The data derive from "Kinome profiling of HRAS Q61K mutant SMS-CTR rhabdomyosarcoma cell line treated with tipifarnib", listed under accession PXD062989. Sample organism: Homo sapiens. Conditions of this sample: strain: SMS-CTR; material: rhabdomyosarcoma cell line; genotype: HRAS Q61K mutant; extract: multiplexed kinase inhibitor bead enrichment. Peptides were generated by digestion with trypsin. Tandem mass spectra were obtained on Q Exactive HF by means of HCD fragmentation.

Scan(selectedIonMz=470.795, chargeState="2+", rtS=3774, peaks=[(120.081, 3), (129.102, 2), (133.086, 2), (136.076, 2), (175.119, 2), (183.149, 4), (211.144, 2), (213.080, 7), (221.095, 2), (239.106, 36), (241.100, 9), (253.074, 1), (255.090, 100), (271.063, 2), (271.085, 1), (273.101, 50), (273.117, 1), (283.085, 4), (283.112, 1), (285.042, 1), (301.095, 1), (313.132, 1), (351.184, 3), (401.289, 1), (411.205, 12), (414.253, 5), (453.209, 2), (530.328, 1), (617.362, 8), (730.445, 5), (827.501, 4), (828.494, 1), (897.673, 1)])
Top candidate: IPLSEILR [90%]
Formula: C43H77N11O12
Calculated monoisotopic mass: 939.5753 Da
Share of listed intensity explained: 11%
Bond coverage: 6 of 7
Order not shown by the fragments: none
Identified fragments: y1 175.12 | a2 183.15 | b2 211.14 | y3 401.29 | y7^2 414.25 | y4 530.33 | y5 617.36 | y6 730.45 | y7 827.50